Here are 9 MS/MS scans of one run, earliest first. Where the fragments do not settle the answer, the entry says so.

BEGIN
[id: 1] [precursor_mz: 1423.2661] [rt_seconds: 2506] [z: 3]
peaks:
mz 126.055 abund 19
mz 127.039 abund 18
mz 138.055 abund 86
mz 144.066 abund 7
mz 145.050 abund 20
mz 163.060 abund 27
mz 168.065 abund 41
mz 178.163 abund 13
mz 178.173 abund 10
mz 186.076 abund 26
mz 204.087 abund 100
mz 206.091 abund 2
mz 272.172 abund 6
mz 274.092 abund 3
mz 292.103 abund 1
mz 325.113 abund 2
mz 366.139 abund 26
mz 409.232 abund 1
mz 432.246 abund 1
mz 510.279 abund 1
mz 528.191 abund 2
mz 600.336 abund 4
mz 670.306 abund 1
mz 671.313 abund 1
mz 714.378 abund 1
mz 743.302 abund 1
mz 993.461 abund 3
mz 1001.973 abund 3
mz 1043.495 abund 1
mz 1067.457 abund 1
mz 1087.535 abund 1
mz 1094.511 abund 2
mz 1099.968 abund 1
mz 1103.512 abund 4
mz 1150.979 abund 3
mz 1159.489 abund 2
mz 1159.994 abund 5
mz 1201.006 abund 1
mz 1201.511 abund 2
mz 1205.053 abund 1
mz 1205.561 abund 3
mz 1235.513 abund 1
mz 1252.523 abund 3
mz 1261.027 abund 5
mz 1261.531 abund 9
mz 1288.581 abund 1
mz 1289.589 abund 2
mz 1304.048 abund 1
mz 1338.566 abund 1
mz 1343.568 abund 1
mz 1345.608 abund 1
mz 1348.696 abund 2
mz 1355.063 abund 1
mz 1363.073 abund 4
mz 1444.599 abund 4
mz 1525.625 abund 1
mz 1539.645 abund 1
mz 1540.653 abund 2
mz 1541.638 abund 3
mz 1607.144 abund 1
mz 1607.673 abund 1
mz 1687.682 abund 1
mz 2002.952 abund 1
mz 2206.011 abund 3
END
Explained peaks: y4 = 432.246, y6 = 600.336, y7 = 714.378, y11 = 1087.535, HexNAc fragment = 138.055, HexNAc fragment = 144.066, HexNAc-2H2O = 168.065, HexNAc-H2O = 186.076, HexNAc = 204.087, HexHexNAc = 366.139, Hex2HexNAc = 528.191, Y0^2+ = 1001.973, Y1^2+ = 1103.512, Y2^2+ = 1205.053, Y0 = 2002.952, Y1 = 2206.011, Y2^2+ isotope = 1205.561
Sequence: ENSKQNGSANSATNPAGLDK carrying about 2264 Da of N-glycan of unsettled composition, taking the precursor as the M+1 isotope peak (confidence 90%)

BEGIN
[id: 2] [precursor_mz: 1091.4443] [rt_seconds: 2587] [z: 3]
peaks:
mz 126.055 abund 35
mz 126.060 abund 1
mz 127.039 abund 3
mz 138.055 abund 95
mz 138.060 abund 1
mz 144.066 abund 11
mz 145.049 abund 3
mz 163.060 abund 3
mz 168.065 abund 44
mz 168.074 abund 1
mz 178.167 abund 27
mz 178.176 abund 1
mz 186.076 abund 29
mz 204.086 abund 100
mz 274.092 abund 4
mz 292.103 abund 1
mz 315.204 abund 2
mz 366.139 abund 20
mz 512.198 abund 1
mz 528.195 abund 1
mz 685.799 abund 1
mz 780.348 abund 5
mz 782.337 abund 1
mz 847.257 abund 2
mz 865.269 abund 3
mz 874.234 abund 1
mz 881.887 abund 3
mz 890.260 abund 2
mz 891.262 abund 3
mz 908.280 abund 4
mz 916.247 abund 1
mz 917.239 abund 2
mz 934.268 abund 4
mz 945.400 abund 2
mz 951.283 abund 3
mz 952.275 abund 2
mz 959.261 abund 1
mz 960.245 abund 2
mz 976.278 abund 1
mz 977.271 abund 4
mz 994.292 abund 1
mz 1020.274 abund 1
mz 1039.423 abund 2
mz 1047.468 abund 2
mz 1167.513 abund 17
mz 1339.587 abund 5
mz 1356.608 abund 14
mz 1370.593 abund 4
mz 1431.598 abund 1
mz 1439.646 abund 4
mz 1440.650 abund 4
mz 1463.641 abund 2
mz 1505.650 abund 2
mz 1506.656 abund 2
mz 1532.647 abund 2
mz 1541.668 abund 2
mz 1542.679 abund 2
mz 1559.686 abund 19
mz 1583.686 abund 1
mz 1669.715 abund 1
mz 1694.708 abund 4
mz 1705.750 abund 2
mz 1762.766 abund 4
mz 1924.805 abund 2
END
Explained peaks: none
Sequence: no confident match

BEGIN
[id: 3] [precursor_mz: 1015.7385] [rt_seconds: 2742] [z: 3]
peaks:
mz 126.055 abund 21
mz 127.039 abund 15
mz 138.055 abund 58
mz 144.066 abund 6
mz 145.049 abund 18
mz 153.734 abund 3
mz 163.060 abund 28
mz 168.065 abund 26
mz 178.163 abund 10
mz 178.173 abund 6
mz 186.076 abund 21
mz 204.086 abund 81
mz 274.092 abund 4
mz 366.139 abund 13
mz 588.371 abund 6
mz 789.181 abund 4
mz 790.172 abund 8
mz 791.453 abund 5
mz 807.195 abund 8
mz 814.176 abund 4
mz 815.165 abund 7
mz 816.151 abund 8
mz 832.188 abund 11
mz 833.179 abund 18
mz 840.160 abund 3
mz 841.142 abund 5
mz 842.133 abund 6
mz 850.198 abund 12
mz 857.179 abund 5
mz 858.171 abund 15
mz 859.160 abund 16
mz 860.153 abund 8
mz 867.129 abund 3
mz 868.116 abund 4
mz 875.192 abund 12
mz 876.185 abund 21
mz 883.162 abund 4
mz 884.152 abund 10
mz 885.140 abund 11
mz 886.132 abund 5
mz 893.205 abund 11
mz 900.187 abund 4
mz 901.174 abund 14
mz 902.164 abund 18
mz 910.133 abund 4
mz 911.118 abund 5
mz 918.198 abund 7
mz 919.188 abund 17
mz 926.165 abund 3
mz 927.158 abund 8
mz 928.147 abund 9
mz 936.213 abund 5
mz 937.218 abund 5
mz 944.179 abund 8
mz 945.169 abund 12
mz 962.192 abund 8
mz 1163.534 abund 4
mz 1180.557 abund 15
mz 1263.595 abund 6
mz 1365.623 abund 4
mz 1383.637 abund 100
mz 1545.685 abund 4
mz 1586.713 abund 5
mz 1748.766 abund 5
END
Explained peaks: none
Sequence: not identified

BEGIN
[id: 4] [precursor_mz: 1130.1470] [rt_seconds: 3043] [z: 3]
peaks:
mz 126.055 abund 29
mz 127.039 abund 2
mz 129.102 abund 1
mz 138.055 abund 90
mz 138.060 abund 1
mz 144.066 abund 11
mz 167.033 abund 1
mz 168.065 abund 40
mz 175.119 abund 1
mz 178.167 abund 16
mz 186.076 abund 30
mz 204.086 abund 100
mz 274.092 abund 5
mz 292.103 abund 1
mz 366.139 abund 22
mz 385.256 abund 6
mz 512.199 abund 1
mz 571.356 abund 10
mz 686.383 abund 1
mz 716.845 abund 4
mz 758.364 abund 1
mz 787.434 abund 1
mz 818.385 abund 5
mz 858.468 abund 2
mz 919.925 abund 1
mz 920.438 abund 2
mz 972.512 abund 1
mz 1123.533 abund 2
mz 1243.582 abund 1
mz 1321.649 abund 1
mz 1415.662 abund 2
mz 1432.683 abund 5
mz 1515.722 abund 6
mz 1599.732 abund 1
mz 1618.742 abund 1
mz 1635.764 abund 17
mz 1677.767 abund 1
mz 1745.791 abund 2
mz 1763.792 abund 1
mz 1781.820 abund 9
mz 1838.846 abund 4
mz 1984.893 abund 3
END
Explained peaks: y1 = 175.119, y3 = 385.256, y5 = 571.356, y6 = 686.383, y7 = 787.434, y8 = 858.468, y9 = 972.512, HexNAc fragment = 138.055, HexNAc fragment = 144.066, HexNAc-2H2O = 168.065, HexNAc-H2O = 186.076, HexNAc = 204.086, HexHexNAc = 366.139, HexHexNAcFuc = 512.199, Y0^2+ = 716.845, Y1^2+ = 818.385, Y2^2+ = 919.925, Y0 = 1432.683, Y1 = 1635.764, Y1+Fuc = 1781.820, Y2 = 1838.846, Y2+Fuc = 1984.893
Sequence: GC[+57.0215]KDNATDSVPLR with an N-glycan of about 1956 Da, composition not settled (confidence 90%)

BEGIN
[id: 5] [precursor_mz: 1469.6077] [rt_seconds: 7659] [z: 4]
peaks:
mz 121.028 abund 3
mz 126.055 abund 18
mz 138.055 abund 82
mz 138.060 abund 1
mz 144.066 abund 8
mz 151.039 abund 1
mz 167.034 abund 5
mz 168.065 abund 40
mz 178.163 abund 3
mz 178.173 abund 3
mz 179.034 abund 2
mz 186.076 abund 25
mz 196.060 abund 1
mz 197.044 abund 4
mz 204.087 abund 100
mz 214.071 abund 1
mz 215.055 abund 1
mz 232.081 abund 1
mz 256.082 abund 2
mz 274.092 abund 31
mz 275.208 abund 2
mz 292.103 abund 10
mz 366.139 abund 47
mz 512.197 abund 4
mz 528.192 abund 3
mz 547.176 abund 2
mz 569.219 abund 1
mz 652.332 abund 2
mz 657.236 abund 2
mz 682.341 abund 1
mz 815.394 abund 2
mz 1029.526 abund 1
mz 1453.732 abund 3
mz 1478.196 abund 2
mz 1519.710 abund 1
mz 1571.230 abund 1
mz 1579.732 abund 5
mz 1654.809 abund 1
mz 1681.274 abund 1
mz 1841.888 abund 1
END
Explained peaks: y2 = 275.208, y5 = 652.332, y6 = 815.394, y8 = 1029.526, y12 = 1453.732, y14 = 1654.809, HexNAc fragment = 138.055, HexNAc fragment = 144.066, HexNAc-2H2O = 168.065, HexNAc-H2O = 186.076, HexNAc = 204.087, NeuAc-H2O = 274.092, NeuAc = 292.103, HexHexNAc = 366.139, HexHexNAcFuc = 512.197, Hex2HexNAc = 528.192, HexHexNAcNeuAc = 657.236, Y0^2+ = 1478.196, Y1^2+ = 1579.732, Y2^2+ = 1681.274
Sequence: VDQNDN[+2919.0419]TSLQWSNPAQQTLYFDDKK isolated at M+1 (confidence 90%)
Cleavages seen: 6 of 24

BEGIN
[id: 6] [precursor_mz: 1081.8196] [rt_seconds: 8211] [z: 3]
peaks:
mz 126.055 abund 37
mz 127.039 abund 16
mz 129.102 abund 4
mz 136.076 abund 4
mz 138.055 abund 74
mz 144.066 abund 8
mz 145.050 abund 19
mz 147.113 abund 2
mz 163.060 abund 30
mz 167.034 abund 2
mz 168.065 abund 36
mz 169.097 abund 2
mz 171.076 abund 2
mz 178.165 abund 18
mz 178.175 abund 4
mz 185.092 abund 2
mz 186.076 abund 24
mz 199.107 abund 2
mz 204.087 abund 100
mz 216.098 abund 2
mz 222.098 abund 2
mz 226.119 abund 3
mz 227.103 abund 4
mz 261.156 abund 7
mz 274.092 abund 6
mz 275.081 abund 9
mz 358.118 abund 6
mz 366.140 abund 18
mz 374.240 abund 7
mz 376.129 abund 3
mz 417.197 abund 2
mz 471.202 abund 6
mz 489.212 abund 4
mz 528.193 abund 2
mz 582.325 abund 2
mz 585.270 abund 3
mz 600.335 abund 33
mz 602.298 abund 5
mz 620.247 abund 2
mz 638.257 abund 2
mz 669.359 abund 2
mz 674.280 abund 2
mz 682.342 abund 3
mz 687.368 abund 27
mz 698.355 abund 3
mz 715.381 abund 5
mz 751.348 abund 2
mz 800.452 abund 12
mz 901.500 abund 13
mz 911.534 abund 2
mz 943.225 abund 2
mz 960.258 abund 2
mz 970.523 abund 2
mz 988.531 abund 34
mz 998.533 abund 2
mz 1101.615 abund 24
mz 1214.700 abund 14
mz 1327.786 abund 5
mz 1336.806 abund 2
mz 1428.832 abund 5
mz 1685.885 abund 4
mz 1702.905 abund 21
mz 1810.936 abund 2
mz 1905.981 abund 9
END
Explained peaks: y1 = 147.113, y3 = 261.156, y4 = 374.240, y6 = 600.335, y7 = 687.368, y8 = 800.452, y9 = 901.500, y10 = 988.531, y11 = 1101.615, y12 = 1214.700, y13 = 1327.786, y14 = 1428.832, b2 = 275.081, b3 = 376.129, b4 = 489.212, b5 = 602.298, b6 = 715.381, y1-H2O = 129.102, y6-H2O = 582.325, y7-H2O = 669.359, y10-H2O = 970.523, b3-H2O = 358.118, b4-H2O = 471.202, b5-NH3 = 585.270, b6-NH3 = 698.355, b9-H2O = 998.533, HexNAc fragment = 138.055, HexNAc fragment = 144.066, HexNAc-2H2O = 168.065, HexNAc-H2O = 186.076, HexNAc = 204.087, HexHexNAc = 366.140, Hex2HexNAc = 528.193, Y0 = 1702.905, Y1 = 1905.981, internal SP = 185.092, internal PE-CO = 199.107, internal PE = 227.103
Sequence: NC[+57.0215]TLLLSTLSPELGGK with an N-glycan of about 1541 Da, composition not settled (confidence 90%)

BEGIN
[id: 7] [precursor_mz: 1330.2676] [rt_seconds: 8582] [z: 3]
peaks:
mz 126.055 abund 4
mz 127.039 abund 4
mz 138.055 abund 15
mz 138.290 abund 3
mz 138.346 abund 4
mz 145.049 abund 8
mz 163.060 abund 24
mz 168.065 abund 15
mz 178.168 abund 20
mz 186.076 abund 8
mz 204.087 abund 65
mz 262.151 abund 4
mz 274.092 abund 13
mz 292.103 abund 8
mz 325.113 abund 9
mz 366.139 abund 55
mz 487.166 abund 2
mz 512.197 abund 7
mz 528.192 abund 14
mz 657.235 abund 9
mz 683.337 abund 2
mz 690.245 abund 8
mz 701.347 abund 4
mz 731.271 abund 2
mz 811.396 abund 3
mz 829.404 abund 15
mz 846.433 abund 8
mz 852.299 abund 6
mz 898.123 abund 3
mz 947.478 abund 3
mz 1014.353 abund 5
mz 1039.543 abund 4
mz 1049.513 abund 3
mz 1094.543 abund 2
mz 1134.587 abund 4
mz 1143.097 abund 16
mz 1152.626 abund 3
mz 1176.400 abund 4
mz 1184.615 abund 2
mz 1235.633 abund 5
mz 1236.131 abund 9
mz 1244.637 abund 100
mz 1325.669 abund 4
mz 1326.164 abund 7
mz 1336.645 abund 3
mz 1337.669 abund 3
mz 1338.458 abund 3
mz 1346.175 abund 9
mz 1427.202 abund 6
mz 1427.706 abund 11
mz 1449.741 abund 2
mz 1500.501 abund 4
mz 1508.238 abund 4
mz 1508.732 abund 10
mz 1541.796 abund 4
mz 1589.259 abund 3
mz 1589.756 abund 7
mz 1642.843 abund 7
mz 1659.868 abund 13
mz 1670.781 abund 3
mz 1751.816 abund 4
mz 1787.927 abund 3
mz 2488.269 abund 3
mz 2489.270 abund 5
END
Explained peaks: y2 = 262.151, b8 = 701.347, b9 = 829.404, b11 = 1039.543, b12 = 1152.626, b15 = 1541.796, b16 = 1642.843, b8-H2O = 683.337, b9-H2O = 811.396, HexNAc fragment = 138.055, HexNAc-2H2O = 168.065, HexNAc-H2O = 186.076, HexNAc = 204.087, HexHexNAc = 366.139, Hex2HexNAc = 528.192, Y0^2+ = 1143.097, Y1^2+ = 1244.637, Y2^2+ = 1346.175, Y3^2+ = 1427.202, Y4^2+ = 1508.238, Y5^2+ = 1589.259, Y1 = 2488.269, Y3^2+ isotope = 1427.706, Y4^2+ isotope = 1508.732, Y5^2+ isotope = 1589.756, Y1 isotope = 2489.270
Sequence: TAADATGLQPILNQFTPANVSR plus an N-glycan near 1703 Da; its composition is open, taking the precursor as the M+1 isotope peak (confidence 90%)

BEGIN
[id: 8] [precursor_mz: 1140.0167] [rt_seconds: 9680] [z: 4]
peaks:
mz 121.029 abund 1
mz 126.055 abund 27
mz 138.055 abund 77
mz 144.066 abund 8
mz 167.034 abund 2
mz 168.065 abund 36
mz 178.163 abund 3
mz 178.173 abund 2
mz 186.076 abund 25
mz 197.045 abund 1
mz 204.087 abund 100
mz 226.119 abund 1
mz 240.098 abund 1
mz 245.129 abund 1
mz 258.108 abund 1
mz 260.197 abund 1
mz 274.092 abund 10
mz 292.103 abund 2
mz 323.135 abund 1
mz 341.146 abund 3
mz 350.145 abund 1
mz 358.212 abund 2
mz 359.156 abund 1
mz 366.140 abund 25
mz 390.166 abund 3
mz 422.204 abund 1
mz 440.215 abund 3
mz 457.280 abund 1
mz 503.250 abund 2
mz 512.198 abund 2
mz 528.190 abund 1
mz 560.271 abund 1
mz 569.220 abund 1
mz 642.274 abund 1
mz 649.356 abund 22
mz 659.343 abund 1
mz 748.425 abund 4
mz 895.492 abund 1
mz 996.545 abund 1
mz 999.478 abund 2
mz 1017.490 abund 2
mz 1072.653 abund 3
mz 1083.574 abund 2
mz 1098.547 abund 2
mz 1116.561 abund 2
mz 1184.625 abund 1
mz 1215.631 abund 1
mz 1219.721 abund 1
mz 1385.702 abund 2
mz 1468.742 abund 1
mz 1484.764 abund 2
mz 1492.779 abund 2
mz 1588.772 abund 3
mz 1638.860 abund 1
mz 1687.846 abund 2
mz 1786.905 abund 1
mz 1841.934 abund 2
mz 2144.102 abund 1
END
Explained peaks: none
Sequence: not identified

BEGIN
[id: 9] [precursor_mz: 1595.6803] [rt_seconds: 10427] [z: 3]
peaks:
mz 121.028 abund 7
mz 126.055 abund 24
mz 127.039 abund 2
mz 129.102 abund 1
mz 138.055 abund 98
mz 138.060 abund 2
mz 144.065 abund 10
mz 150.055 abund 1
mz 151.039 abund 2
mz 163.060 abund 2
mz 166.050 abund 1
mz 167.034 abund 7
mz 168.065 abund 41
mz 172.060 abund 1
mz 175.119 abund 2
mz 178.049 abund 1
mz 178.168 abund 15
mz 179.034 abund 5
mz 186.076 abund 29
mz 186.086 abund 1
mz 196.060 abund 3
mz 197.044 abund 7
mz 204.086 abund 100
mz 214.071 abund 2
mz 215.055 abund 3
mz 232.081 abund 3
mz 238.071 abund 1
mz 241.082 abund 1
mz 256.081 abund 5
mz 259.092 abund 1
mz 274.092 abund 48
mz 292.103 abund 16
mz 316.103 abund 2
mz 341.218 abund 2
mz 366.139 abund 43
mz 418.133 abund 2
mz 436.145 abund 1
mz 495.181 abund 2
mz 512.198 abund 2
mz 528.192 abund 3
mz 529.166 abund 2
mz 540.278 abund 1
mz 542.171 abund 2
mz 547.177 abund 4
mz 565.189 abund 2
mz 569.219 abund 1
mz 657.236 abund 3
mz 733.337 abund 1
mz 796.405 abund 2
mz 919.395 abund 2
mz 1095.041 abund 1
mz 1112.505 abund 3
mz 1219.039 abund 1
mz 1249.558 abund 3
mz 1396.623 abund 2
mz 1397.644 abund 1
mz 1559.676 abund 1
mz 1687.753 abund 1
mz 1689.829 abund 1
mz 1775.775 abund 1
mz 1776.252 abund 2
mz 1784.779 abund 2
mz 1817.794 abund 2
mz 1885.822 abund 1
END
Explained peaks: none
Sequence: no peptide assigned

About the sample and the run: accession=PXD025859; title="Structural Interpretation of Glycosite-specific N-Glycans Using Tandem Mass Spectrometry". The sample: organism: Mus musculus; material: brain; treatment: untreated; extract: C18 desalting, MAX then HILIC glycopeptide enrichment. Proteins were digested with trypsin. Mass spectrometer Orbitrap Fusion Lumos, fragmentation HCD.